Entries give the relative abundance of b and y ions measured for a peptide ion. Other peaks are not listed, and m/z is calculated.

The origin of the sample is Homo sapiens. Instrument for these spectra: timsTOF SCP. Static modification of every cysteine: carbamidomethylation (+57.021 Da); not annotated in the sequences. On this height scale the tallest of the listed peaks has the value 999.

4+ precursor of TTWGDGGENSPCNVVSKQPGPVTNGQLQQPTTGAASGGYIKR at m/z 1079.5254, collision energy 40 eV
389.1819; 445 = b3
540.7935; 782 = y11^2
561.2303; 489 = b5
639.8437; 999 = y13^2
703.8730; 684 = y14^2
767.9023; 413 = y15^2
780.4363; 434 = y7
804.3159; 554 = b8
918.3588; 489 = b9
922.5105; 760 = y9
959.4234; 586 = b18^2
979.5320; 597 = y10
1334.6064; 250 = b26^2

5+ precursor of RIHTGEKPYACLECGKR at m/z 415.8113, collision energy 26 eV
270.1924; 989 = b2
347.6852; 999 = b6^2
360.2354; 250 = y3
407.2514; 448 = b3
460.2591; 645 = b8^2
461.7153; 801 = y7^2
497.2339; 645 = y8^2
520.2661; 364 = y4
565.3205; 562 = b5
577.3093; 874 = b10^2
649.3086; 406 = y5
691.3394; 114 = y11^2
694.3631; 375 = b6
762.3927; 635 = y6
822.4581; 656 = b7
922.4233; 260 = y7

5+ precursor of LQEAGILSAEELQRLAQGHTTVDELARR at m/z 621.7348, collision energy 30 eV
242.1499; 864 = b2
371.1925; 629 = b3
499.2511; 460 = b5
530.7909; 999 = y9^2
627.8311; 426 = y11^2
644.3839; 741 = y5
691.8604; 404 = y12^2
725.4192; 629 = b7
759.4108; 101 = y6
783.9210; 606 = y14^2
858.4792; 662 = y7
883.4883; 337 = b9

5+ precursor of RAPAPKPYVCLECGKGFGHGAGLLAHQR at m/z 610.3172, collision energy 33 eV
228.1455; 180 = b2
247.1477; 282 = b5^2
303.1775; 262 = y2
312.6824; 249 = y5^2
325.1983; 239 = b3
359.7216; 465 = b7^2
369.2245; 259 = y6^2
396.2354; 999 = b4
440.2365; 436 = y3
441.2532; 305 = b8^2
461.7645; 275 = y9^2
490.7874; 203 = b9^2
493.2881; 167 = b5
511.2736; 328 = y4
530.2939; 282 = y10^2
558.8047; 193 = y11^2
570.8028; 59 = b10^2
621.3831; 364 = b6
624.3576; 265 = y5
627.3448; 115 = b11^2
632.3389; 288 = y12^2
660.8496; 344 = y13^2
724.8971; 190 = y14^2
753.4078; 128 = y15^2
794.4631; 223 = y7
833.4232; 216 = y16^2
865.5002; 118 = y8
892.9504; 43 = b16^2
897.9445; 170 = y17^2
922.5217; 197 = y9
954.4865; 144 = y18^2
1059.5807; 249 = y10
1253.6824; 95 = b11

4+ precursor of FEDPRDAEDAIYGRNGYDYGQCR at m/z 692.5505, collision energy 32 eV
260.6185; 483 = y4^2
277.1183; 494 = b2
335.1496; 277 = y2
342.1501; 586 = y5^2
392.1452; 700 = b3
416.1852; 282 = b7^2
463.2082; 293 = y3
481.1953; 54 = y7^2
520.2296; 423 = y4
538.2200; 478 = b9^2
573.7385; 212 = b10^2
644.7780; 407 = y10^2
645.2991; 266 = b5
673.2888; 423 = y11^2
683.2930; 413 = y5
754.8204; 999 = y12^2
760.3260; 310 = b6
798.3199; 114 = y6
811.3624; 201 = y13^2
818.3735; 174 = b14^2
831.3632; 608 = b7
846.8810; 353 = y14^2
875.3950; 266 = b15^2
904.3945; 195 = y15^2
960.4058; 423 = b8
1018.4047; 114 = y8
1075.4327; 255 = b9
1132.4476; 163 = y9
1139.9983; 527 = y19^2
1146.4698; 114 = b10

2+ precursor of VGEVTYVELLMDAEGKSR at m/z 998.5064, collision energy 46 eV
262.1510; 636 = y2
286.1397; 999 = b3
447.2674; 288 = y4
486.2558; 394 = b5
576.3100; 651 = y5
647.3471; 522 = y6
649.3192; 500 = b6
748.3876; 76 = b7
762.3741; 613 = y7
877.4302; 568 = b8
893.4146; 356 = y8
990.5142; 151 = b9
1006.4986; 76 = y9
1119.5826; 325 = y10
1248.6252; 431 = y11

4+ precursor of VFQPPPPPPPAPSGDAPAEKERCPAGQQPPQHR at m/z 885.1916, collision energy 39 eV
312.1779; 604 = y2
375.2027; 358 = b3
472.2554; 506 = b4
509.7625; 999 = y9^2
537.2892; 863 = y4
634.3420; 863 = y5
638.3042; 469 = y11^2
666.3610; 765 = b6
993.4897; 641 = y17^2

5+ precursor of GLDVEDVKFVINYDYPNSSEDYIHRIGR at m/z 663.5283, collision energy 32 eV
232.1404; 205 = y2
286.1397; 672 = b3
319.6959; 110 = y5^2
345.2245; 311 = y3
376.2379; 329 = y6^2
385.2082; 410 = b4
428.7242; 83 = b8^2
457.7696; 600 = y7^2
501.3256; 244 = y4
514.2507; 244 = b5
515.2831; 178 = y8^2
551.7926; 237 = b10^2
579.8044; 334 = y9^2
608.3346; 45 = b11^2
623.3204; 764 = y10^2
629.2777; 340 = b6
638.3845; 104 = y5
665.3561; 126 = b12^2
666.8364; 701 = y11^2
723.8578; 235 = y12^2
728.3461; 203 = b7
746.8878; 61 = b13^2
751.4686; 95 = y6
772.3842; 999 = y13^2
804.4012; 113 = b14^2
853.9159; 742 = y14^2
856.4411; 59 = b8
911.4294; 309 = y15^2
914.5319; 201 = y7
934.4593; 162 = b16^2
992.9610; 169 = y16^2
1003.5095; 347 = b9
1029.5588; 88 = y8
1049.9825; 153 = y17^2
1078.5128; 59 = b19^2
1102.5779; 225 = b10
1156.0587; 201 = y19^2
1200.5475; 131 = b21^2
1215.6620; 88 = b11
1229.5929; 56 = y20^2
1293.6404; 86 = y21^2
1332.6655; 140 = y11
1446.7084; 20 = y12

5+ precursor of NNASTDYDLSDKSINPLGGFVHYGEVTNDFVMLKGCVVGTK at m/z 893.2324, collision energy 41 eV
229.0931; 376 = b2
300.1302; 323 = b3
305.1819; 253 = y3
387.1623; 300 = b4
481.2786; 723 = y9^2
503.3188; 241 = y5
546.7988; 999 = y10^2
596.3331; 511 = y11^2
603.2369; 217 = b6
663.3494; 229 = y6
720.3709; 405 = y7
848.4659; 288 = y8
884.4602; 276 = y16^2
977.4922; 500 = y18^2

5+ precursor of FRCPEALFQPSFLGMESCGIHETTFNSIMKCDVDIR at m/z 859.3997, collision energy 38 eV
288.2030; 999 = y2
304.1768; 548 = b2
345.6550; 529 = b5^2
381.1736; 598 = b6^2
403.2299; 676 = y3
437.7156; 970 = b7^2
453.2291; 774 = y7^2
464.2075; 500 = b3
502.2984; 578 = y4
511.2498; 666 = b8^2
518.7493; 274 = y8^2
575.2791; 696 = b9^2
575.2914; 548 = y9^2
617.3253; 617 = y5
618.8074; 539 = y10^2
623.8055; 392 = b10^2
667.3215; 519 = b11^2
675.8289; 264 = y11^2
690.3028; 774 = b5
761.3399; 558 = b6
777.3560; 646 = y6
799.8869; 558 = y13^2
850.4108; 362 = y14^2
874.4240; 696 = b7
891.4287; 323 = b15^2
905.4509; 441 = y7
914.9320; 215 = y15^2
983.4615; 333 = y16^2
999.4661; 450 = b17^2
1021.4924; 607 = b8
1036.4915; 470 = y8
1068.5143; 372 = y18^2
1148.5295; 519 = y19^2
1149.5510; 431 = b9
1149.5754; 362 = y9
1350.6504; 304 = y11

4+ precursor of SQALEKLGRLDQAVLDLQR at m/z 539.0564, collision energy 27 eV
216.0979; 198 = b2
287.1350; 281 = b3
303.1775; 323 = y2
372.2242; 66 = y6^2
416.2616; 180 = y3
531.2885; 444 = y4
548.8273; 212 = b10^2
606.3408; 253 = b11^2
644.3726; 999 = y5
670.3701; 191 = b12^2
705.8886; 305 = b13^2
743.4410; 187 = y6
748.9308; 239 = y13^2
755.4229; 187 = b14^2
811.9648; 267 = b15^2
814.4781; 166 = y7
1057.5636; 229 = y9

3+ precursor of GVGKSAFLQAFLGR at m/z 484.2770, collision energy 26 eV
232.1404; 908 = y2
345.2245; 234 = y3
492.2929; 661 = y4
500.2827; 999 = b6
563.3300; 791 = y5
619.3562; 804 = y11^2
647.3511; 791 = b7
647.8669; 818 = y12^2
691.3886; 298 = y6
760.4352; 454 = b8

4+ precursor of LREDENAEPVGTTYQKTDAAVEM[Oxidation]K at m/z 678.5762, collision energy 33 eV
270.1924; 406 = b2
294.1482; 343 = y2
322.1559; 537 = b5^2
379.1774; 687 = b6^2
399.2350; 456 = b3
414.6960; 937 = b7^2
423.1908; 606 = y3
479.2173; 269 = b8^2
504.7552; 387 = y9^2
514.2620; 562 = b4
522.2592; 362 = y4
593.2963; 493 = y5
643.3046; 425 = b5
656.3124; 381 = b12^2
664.3334; 375 = y6
700.8400; 56 = y12^2
751.3638; 56 = y13^2
757.3475; 705 = b6
779.3604; 319 = y7
779.8745; 500 = y14^2
788.3679; 62 = b14^2
828.3846; 999 = b7
829.4087; 468 = y15^2
852.3972; 400 = b15^2
877.9351; 637 = y16^2
880.4081; 131 = y8
942.4564; 287 = y17^2
957.4272; 300 = b8
1008.5031; 281 = y9
1024.4819; 131 = b18^2
1136.5616; 237 = y10

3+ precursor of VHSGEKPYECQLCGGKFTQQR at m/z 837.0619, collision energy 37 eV
237.1346; 518 = b2
324.1666; 999 = b3
510.2307; 398 = b5
541.2640; 675 = y9^2
597.8060; 509 = y10^2
638.3256; 768 = b6
679.3522; 574 = y5
806.3719; 481 = y13^2
921.4901; 629 = y8
1000.4775; 83 = y16^2
1428.6576; 564 = b12